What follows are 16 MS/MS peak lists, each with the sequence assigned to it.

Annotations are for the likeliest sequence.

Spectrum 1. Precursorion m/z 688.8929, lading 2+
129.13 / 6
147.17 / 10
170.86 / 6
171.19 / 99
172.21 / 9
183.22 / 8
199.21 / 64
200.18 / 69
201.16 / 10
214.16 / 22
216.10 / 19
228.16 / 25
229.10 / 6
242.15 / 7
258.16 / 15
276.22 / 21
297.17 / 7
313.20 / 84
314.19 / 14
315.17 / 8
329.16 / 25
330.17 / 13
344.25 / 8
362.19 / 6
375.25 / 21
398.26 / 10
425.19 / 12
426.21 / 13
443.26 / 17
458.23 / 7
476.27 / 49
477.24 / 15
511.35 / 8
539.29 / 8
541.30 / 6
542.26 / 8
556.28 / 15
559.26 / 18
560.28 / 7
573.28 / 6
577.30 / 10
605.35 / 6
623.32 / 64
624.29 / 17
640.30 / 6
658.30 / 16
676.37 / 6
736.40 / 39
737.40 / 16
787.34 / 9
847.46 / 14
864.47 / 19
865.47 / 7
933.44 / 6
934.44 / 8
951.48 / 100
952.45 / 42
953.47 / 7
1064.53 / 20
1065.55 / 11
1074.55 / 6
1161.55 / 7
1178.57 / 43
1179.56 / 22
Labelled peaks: 129.13 [y1-H2O]; 147.17 [y1]; 171.19 [a2]; 199.21 [b2]; 258.16 [y2-H2O]; 276.22 [y2]; 313.20 [b3]; 375.25 [y3]; 398.26 [a4]; 426.21 [b4]; 458.23 [y4-H2O]; 476.27 [y4]; 477.24 [y4 M+1]; 605.35 [y5-H2O]; 623.32 [y5]; 736.40 [y6]; 847.46 [y7-NH3]; 864.47 [y7]; 865.47 [y7 M+1]; 933.44 [y8-H2O]; 934.44 [y8-NH3]; 951.48 [y8]; 952.45 [y8 M+1]; 1064.53 [y9]; 1065.55 [y9 M+1]; 1161.55 [y10-NH3]; 1178.57 [y10]; 1179.56 [y10 M+1]
Candidate: VVNISQIFTVEK
Confidence: high
Chemical formula: C63H105N15O19 | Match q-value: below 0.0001 | Order not fixed by the main ion series: none

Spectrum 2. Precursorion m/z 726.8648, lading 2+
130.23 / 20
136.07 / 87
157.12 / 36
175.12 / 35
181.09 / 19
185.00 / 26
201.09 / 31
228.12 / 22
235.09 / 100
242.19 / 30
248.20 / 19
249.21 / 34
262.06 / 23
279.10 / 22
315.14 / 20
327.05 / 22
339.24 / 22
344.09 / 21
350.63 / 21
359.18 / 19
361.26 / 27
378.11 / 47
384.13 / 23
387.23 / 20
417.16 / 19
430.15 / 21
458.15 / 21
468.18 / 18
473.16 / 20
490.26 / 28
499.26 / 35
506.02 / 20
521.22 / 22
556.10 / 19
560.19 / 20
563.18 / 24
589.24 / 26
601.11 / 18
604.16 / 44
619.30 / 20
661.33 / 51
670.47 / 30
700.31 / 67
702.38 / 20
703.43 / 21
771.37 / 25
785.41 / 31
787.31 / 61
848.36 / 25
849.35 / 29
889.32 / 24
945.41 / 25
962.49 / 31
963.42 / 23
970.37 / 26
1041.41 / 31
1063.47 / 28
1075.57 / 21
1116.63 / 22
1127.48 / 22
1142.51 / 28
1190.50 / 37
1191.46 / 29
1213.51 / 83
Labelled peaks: 136.07 [imm. Y]; 235.09 [a2]; 248.20 [y2]; 361.26 [y3]; 378.11 [b3]; 473.16 [b4-H2O or y4-NH3]; 490.26 [y4]; 619.30 [y5]; 848.36 [y7]; 945.41 [b8-H2O or y8-NH3]; 962.49 [y8]; 1075.57 [y9]; 1190.50 [y10]; 1191.46 [y10 M+1]
Candidate: VYDLNTQEEITK
Confidence: high
Chemical formula: C63H101N15O24 | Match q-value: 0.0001 | Order not fixed by the main ion series: V1-Y2, T6-Q7, T11-K12

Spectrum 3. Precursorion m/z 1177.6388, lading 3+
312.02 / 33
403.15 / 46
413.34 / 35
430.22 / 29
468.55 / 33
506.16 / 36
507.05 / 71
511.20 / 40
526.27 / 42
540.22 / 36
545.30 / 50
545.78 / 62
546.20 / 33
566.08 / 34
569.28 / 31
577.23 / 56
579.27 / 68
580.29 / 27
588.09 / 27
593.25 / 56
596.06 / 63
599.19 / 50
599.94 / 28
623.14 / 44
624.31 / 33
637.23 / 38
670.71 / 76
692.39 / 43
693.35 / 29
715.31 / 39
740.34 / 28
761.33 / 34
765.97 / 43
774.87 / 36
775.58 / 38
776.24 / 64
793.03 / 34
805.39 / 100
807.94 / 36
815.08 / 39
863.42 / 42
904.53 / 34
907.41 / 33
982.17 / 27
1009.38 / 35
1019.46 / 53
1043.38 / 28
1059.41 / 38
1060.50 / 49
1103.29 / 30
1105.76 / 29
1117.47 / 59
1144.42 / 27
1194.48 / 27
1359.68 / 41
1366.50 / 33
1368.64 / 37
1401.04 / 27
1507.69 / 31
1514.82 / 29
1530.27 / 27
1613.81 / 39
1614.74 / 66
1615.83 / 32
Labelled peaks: 403.15 [b8^2]; 506.16 [y5]; 545.78 [b11^2]; 577.23 [y6]; 579.27 [b6]; 580.29 [b6 M+1]; 692.39 [b7]; 805.39 [b8]; 904.53 [b9]; 907.41 [y18^2]; 1019.46 [b10]; 1043.38 [y11-NH3]; 1060.50 [y11]; 1359.68 [b14-H2O]; 1613.81 [y16]
Candidate: AHGEALIIVDAVTSLGAVSIPVDELGLDVVASGSQK
Confidence: fairly high
Chemical formula: C155H260N40O53 | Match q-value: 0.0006 | Order not fixed by the main ion series: A1-L6, V12-V18, S19-I20, P21-L25, G26-V30, S32-K36

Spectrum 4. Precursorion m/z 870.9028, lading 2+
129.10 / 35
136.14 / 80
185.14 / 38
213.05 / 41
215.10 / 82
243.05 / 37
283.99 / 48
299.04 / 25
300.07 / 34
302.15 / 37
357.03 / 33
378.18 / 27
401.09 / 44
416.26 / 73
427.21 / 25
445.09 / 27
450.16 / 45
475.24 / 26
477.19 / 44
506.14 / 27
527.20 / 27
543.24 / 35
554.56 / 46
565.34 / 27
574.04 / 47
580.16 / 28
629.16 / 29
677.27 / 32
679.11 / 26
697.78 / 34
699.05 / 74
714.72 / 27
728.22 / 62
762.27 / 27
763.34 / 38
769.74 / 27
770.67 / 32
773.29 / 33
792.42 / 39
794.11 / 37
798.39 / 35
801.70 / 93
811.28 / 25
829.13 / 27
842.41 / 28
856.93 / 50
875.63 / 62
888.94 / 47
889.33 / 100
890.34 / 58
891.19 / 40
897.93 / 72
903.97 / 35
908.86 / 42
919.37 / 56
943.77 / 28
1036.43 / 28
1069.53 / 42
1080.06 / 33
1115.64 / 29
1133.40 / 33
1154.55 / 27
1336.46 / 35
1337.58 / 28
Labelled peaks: 129.10 [y1-H2O]; 136.14 [imm. Y]; 215.10 [a2]; 243.05 [b2]; 378.18 [a3]; 445.09 [y8^2]; 450.16 [y4]; 475.24 [a4]; 677.27 [y6]; 792.42 [y7]; 889.33 [y8]; 890.34 [y8 M+1]; 1036.43 [y9]
Candidate: EIYPDSFPDNLSESK
Confidence: fairly high
Chemical formula: C77H113N17O29 | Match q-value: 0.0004 | Order not fixed by the main ion series: E1-I2, Y3-S6, N10-L11, S12-K15

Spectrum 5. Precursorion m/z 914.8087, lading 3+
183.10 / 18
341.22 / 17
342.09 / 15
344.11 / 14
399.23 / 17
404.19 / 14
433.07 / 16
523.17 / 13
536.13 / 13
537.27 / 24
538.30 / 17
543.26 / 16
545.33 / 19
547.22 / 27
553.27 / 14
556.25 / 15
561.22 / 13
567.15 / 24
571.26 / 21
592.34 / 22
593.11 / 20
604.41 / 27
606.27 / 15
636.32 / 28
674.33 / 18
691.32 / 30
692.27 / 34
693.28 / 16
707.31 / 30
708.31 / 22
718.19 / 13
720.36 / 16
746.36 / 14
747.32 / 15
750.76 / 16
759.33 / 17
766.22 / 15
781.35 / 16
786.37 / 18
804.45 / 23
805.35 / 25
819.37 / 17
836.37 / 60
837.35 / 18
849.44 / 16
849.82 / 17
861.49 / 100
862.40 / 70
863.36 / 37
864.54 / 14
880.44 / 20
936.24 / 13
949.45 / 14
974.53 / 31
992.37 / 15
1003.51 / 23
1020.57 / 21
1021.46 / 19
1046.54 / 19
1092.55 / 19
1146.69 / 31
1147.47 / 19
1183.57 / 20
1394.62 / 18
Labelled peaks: 404.19 [a4]; 545.33 [b5]; 604.41 [y5]; 674.33 [b6-H2O or y6-NH3]; 691.32 [y6]; 692.27 [b6]; 693.28 [b6 M+1]; 747.32 [y14^2]; 804.45 [y7]; 849.44 [b17^2]; 861.49 [y8]; 862.40 [y8 M+1]; 974.53 [y9]; 1146.69 [y11]; 1183.57 [b24^2]
Candidate: STGWIM(+15.99)TLGAGASSFITALGLSNITTR
Confidence: fairly high
Chemical formula: C120H196N32O39S | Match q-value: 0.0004 | Order not fixed by the main ion series: S1-I5, T7-S13, S14-I16, N23-I24, T25-R27

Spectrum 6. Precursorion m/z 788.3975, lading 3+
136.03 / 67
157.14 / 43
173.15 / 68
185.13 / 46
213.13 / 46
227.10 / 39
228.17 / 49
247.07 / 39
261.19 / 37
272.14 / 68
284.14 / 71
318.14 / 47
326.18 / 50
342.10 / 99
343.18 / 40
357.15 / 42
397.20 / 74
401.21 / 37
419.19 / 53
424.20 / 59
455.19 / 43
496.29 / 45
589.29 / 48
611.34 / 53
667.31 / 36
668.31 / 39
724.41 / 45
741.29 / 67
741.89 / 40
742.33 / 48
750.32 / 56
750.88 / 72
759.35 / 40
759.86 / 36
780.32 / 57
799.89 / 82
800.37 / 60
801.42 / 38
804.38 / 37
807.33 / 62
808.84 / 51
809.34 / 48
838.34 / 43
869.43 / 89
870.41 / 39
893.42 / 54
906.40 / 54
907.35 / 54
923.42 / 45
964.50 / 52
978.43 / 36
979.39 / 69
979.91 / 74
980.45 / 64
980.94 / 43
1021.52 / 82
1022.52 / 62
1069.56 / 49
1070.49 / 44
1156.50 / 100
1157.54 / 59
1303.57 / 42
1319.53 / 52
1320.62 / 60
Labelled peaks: 136.03 [imm. Y]; 173.15 [b2]; 272.14 [b3]; 284.14 [y2]; 397.20 [y3]; 419.19 [b4]; 496.29 [y4]; 589.29 [b6]; 869.43 [y7]; 870.41 [y7 M+1]; 923.42 [y17^2]; 1069.56 [y9]; 1156.50 [y10]; 1157.54 [y10 M+1]; 1319.53 [y11]
Candidate: TAVM(+15.99)VALADGVYSSIEDEVLHK
Confidence: high
Chemical formula: C103H167N25O36S | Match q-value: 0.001 | Order not fixed by the main ion series: T1-A2, L7-V11, S14-I15, E16-E18, H21-K22

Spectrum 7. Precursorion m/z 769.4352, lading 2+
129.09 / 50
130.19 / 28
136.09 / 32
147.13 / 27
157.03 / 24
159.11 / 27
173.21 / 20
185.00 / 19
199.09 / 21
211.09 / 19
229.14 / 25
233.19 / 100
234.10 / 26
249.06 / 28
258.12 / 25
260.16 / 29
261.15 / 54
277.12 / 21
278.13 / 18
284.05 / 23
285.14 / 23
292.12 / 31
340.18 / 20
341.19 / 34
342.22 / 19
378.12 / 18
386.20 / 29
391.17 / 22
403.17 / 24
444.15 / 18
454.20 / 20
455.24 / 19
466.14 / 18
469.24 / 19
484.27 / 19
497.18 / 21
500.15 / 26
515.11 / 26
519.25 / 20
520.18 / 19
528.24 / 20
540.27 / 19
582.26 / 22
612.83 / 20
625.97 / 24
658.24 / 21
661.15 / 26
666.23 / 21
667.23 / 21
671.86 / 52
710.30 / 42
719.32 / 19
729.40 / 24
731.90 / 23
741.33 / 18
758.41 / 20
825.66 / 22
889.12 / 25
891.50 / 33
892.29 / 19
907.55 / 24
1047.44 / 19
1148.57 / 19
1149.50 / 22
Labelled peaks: 136.09 [imm. Y]; 233.19 [a2]; 260.16 [y2]; 261.15 [b2]; 758.41 [b7-NH3]; 891.50 [y7]; 1047.44 [y9]; 1148.57 [y10 or b10-NH3]
Candidate: IFETGVQYQVLKL
Confidence: fairly high
Chemical formula: C73H116N16O20 | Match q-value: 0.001 | Order not fixed by the main ion series: I1-F2, E3-T4, G5-V6, Q7-L11, K12-L13

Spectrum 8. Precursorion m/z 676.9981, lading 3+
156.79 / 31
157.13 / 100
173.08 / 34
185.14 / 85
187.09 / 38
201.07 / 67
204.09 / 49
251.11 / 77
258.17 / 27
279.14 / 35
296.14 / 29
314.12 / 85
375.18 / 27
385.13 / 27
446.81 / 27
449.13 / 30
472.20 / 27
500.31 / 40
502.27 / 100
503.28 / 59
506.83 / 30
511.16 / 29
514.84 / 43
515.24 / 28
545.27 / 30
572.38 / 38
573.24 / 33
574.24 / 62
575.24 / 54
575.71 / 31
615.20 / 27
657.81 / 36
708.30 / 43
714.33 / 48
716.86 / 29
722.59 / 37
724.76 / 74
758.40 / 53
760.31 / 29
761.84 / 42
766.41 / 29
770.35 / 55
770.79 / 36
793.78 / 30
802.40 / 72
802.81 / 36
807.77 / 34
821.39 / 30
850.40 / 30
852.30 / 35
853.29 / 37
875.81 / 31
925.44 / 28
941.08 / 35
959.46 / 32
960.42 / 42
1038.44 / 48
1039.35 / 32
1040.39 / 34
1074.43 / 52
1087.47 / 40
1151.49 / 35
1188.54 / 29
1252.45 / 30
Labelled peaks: 157.13 [a2]; 185.14 [b2]; 204.09 [y2]; 296.14 [b3-H2O]; 314.12 [b3]; 511.16 [y5]; 760.31 [b14^2]; 766.41 [y14^2]; 1151.49 [y10]; 1252.45 [y11]
Candidate: LAEIAAAHTYSEM(+15.99)NHAVGK
Confidence: fairly high
Chemical formula: C87H137N25O29S | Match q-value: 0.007 | Order not fixed by the main ion series: L1-A2, I4-A5, A6-H8, Y10-N14, H15-V17, G18-K19

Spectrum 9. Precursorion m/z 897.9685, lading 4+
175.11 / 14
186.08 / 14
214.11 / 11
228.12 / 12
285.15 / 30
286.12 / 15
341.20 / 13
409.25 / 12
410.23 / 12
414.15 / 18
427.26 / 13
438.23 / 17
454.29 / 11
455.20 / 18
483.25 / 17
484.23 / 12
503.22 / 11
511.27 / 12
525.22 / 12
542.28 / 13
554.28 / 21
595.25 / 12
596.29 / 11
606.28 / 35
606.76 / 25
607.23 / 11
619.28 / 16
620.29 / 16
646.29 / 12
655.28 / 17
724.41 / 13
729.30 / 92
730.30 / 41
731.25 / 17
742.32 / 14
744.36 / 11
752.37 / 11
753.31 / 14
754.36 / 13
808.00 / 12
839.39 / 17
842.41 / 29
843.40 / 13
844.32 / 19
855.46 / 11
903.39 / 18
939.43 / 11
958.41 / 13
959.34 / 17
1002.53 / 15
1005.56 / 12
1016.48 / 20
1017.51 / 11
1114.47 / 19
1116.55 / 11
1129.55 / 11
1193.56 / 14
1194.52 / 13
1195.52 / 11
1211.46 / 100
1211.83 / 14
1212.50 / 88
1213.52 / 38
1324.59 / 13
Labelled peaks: 175.11 [y1]; 186.08 [a2]; 214.11 [b2]; 285.15 [b3]; 427.26 [a5]; 438.23 [b5-NH3]; 455.20 [b5]; 503.22 [y4]; 554.28 [b6]; 606.28 [y11^2]; 729.30 [y6]; 730.30 [y6 M+1]; 742.32 [a8]; 752.37 [b8-H2O]; 753.31 [b8-NH3]; 839.39 [b9-H2O]; 842.41 [b17^2]; 844.32 [y7]; 939.43 [b10-NH3]; 958.41 [y8]; 1114.47 [y10]; 1193.56 [y11-H2O]; 1211.46 [y11]; 1324.59 [y12]
Candidate: VNALGVSESVVQSLGQDQILVQLPGVNDPEQAER
Confidence: fairly high
Chemical formula: C153H254N44O55 | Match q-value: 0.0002 | Order not fixed by the main ion series: V1-N2, L4-G5, S7-D17, Q18-Q22, G25-V26, P29-E30, Q31-E33

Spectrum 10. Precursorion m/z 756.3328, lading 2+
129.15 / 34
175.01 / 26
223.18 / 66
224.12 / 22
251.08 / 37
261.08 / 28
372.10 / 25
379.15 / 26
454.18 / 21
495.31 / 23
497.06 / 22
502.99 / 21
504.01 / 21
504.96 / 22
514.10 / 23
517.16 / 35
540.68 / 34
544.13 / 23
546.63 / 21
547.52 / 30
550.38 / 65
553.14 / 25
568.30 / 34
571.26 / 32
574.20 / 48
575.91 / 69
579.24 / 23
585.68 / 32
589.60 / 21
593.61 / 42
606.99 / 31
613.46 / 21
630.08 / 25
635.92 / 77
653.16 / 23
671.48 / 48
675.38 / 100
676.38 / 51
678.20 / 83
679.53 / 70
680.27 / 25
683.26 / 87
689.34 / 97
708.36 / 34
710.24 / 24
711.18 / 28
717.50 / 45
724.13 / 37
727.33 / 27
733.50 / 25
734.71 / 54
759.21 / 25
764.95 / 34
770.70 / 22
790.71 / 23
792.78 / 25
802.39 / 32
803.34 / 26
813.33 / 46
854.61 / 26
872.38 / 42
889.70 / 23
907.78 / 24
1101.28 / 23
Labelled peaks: 129.15 [y1-H2O]; 223.18 [a2]; 251.08 [b2]; 261.08 [y2]; 372.10 [y3-H2O]; 379.15 [b3]; 613.46 [a5]; 711.18 [y6]; 872.38 [b7]
Candidate: HLQDFC(+57.02)AYSENK
Confidence: fairly high
Chemical formula: C65H94N18O22S | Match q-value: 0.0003 | Order not fixed by the main ion series: H1-L2, D4-C6, Y8-E10, N11-K12

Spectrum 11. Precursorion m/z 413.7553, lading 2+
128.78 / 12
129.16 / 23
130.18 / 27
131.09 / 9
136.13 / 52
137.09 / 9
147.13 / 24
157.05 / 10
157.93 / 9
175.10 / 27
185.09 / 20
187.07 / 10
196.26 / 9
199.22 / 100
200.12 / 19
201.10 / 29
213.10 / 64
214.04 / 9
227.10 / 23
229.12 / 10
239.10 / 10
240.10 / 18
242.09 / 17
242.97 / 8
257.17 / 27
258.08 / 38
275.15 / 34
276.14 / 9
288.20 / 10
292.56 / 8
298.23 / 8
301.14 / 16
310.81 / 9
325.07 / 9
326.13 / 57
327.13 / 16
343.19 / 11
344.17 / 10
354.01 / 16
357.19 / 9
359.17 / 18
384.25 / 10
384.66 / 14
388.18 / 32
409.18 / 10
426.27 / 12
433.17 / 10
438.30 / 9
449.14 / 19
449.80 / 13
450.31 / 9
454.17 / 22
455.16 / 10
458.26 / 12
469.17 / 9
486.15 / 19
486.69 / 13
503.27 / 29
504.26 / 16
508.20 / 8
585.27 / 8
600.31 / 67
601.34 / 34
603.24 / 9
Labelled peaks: 147.13 [y1]; 199.22 [a2]; 227.10 [b2]; 257.17 [y2-H2O]; 258.08 [y2-NH3]; 275.15 [y2]; 388.18 [y3]; 503.27 [y4]; 600.31 [y5]; 601.34 [y5 M+1]
Candidate: LIPDIQK
Confidence: high
Chemical formula: C38H67N9O11 | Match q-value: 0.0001 | Order not fixed by the main ion series: none

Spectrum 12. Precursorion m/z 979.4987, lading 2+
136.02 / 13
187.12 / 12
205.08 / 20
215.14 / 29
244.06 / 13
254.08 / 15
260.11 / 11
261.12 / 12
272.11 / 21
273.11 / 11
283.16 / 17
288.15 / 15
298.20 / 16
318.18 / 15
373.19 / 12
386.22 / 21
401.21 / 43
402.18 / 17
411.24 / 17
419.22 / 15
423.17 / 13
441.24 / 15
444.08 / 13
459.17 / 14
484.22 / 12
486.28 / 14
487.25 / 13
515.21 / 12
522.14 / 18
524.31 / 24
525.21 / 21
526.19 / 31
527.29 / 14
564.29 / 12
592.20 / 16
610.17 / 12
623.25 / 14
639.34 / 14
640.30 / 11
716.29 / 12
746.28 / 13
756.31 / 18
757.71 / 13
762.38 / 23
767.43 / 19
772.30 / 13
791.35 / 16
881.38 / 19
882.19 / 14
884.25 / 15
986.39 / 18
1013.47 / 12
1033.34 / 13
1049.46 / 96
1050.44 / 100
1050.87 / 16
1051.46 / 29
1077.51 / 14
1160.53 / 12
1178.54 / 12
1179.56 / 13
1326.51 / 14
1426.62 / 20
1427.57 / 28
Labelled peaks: 136.02 [imm. Y]; 187.12 [b2-H2O]; 205.08 [b2]; 260.11 [y2]; 318.18 [b3]; 401.21 [b4-H2O]; 419.22 [b4]; 423.17 [y3]; 524.31 [y4]; 639.34 [y5]; 762.38 [b7-H2O]; 767.43 [y6]; 881.38 [y7]; 882.19 [y7 M+1]; 1049.46 [y9]; 1077.51 [b10]; 1160.53 [y10-H2O]; 1178.54 [y10]; 1426.62 [y12]
Candidate: FGLTLTFEPANQDTYLK
Confidence: high
Chemical formula: C91H136N20O28 | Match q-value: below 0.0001 | Order not fixed by the main ion series: F1-G2, T6-F7, P9-A10, L16-K17

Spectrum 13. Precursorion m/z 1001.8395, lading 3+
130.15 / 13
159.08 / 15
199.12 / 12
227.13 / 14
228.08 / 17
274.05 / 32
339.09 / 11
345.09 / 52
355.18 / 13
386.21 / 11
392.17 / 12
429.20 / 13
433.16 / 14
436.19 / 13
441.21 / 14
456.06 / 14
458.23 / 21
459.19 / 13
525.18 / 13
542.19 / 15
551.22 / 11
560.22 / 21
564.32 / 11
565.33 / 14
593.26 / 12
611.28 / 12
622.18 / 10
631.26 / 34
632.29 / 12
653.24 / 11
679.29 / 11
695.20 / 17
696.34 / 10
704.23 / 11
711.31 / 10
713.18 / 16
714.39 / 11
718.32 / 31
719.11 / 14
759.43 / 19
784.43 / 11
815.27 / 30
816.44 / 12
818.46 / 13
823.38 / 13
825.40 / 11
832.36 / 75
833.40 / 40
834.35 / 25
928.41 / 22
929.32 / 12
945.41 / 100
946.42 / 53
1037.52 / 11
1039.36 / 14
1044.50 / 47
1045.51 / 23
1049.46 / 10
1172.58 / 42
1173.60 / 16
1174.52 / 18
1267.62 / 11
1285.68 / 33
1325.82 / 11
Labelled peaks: 159.08 [imm. W]; 274.05 [b2 or y2]; 345.09 [b3 or y3]; 441.21 [y4-H2O]; 458.23 [b4]; 459.19 [y4]; 560.22 [y5]; 593.26 [a5]; 631.26 [y6]; 632.29 [y6 M+1]; 718.32 [y7]; 832.36 [y8]; 833.40 [y8 M+1]; 928.41 [y9-NH3]; 929.32 [y9-NH3 M+1]; 945.41 [y9]; 946.42 [y9 M+1]; 1044.50 [y10]; 1045.51 [y10 M+1]; 1172.58 [y11]; 1173.60 [y11 M+1]; 1267.62 [y12-H2O]; 1285.68 [y12]
Candidate: SWALYQQNGNQWELLQVLNSATNAVR
Confidence: fairly high
Chemical formula: C133H203N39O41 | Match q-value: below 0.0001 | Order not fixed by the main ion series: S1-L4, Y5-L14, N23-R26

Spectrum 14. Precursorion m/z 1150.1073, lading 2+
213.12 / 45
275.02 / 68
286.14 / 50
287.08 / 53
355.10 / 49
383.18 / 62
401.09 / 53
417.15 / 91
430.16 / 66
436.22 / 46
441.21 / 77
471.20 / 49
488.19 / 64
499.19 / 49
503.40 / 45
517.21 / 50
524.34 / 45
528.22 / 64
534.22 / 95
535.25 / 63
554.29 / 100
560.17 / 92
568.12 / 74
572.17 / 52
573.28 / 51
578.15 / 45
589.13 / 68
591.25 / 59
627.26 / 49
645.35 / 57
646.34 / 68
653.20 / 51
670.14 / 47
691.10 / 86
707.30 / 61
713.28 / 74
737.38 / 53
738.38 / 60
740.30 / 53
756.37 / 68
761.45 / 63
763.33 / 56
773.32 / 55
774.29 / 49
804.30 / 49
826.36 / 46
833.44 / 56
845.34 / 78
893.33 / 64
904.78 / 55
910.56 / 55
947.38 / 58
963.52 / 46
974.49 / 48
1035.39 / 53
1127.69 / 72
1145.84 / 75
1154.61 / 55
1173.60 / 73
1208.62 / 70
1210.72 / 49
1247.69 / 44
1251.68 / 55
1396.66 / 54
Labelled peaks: 275.02 [b2-H2O]; 436.22 [y4]; 560.17 [b5-H2O]; 578.15 [b5]; 691.10 [b6]; 804.30 [b7]; 826.36 [y7]; 1208.62 [y11]; 1396.66 [y13]
Candidate: EYGLDLIVTSPSVVYQVTTSK
Confidence: fairly high
Chemical formula: C104H167N23O35 | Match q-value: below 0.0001 | Order not fixed by the main ion series: E1-D5, T9-S10, P11-V14, Y15-V17, T18-K21

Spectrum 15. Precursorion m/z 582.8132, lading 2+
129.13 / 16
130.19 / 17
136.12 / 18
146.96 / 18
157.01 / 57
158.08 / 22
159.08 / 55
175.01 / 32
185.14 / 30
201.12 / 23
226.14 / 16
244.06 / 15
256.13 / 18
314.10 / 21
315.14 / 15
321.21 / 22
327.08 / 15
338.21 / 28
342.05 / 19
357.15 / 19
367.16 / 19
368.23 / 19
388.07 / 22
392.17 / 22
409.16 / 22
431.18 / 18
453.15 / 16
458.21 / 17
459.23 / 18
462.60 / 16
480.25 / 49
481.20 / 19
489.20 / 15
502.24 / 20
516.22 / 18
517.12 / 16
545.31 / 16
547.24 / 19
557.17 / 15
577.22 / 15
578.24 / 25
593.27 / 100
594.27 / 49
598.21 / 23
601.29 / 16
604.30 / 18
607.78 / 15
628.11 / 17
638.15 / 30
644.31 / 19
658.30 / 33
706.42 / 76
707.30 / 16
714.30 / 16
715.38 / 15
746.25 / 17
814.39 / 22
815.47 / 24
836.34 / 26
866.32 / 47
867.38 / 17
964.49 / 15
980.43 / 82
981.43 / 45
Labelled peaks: 136.12 [imm. Y]; 157.01 [a2 or y1-H2O]; 175.01 [y1]; 185.14 [b2]; 338.21 [y2]; 392.17 [y3-NH3]; 409.16 [y3]; 431.18 [a4]; 459.23 [b4]; 480.25 [y4]; 481.20 [y4 M+1]; 547.24 [y9^2]; 593.27 [y5]; 594.27 [y5 M+1]; 706.42 [y6]; 707.30 [y6 M+1]; 866.32 [y7]; 867.38 [y7 M+1]; 980.43 [y8]; 981.43 [y8 M+1]
Candidate: AINC(+57.02)IIAAYR
Confidence: high
Chemical formula: C51H85N15O14S | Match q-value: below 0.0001 | Order not fixed by the main ion series: none

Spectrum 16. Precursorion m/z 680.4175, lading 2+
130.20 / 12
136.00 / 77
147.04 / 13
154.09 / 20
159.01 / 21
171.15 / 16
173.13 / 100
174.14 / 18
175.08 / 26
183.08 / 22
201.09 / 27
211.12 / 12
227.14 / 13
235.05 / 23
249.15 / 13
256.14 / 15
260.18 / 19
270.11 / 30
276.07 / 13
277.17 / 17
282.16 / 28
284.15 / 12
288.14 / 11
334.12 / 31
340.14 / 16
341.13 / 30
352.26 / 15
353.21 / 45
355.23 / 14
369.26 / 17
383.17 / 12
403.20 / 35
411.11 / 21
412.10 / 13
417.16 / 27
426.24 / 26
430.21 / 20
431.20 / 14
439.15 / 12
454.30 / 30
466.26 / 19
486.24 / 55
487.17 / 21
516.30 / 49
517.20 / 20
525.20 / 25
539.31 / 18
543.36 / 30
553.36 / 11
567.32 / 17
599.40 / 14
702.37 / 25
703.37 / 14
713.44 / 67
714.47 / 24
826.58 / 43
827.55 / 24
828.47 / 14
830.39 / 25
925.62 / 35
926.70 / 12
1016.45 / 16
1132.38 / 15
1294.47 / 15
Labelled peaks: 147.04 [y1]; 173.13 [a2]; 183.08 [b2-H2O]; 201.09 [b2]; 260.18 [y2 or a3]; 270.11 [b3-H2O]; 288.14 [b3]; 355.23 [y3-H2O]; 417.16 [b4-H2O]; 430.21 [y4]; 516.30 [b5-H2O]; 517.20 [b5-H2O M+1]; 543.36 [y5]; 713.44 [y7]; 714.47 [y7 M+1]; 826.58 [y8]; 827.55 [y8 M+1]; 925.62 [y9]; 926.70 [y9 M+1]
Candidate: SLSM(+15.99)VIGILGILK
Confidence: high
Chemical formula: C62H114N14O17S | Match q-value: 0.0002 | Order not fixed by the main ion series: S1-L2, G7-I8, G10-L12

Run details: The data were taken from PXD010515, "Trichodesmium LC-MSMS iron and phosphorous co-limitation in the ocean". The sample was obtained from Trichodesmium erythraeum IMS101. Recorded for this sample: strain: IMS101. Proteins were digested with trypsin. Measured on Orbitrap Fusion. Fragment masses are of low resolution, good to about 0.5 m/z.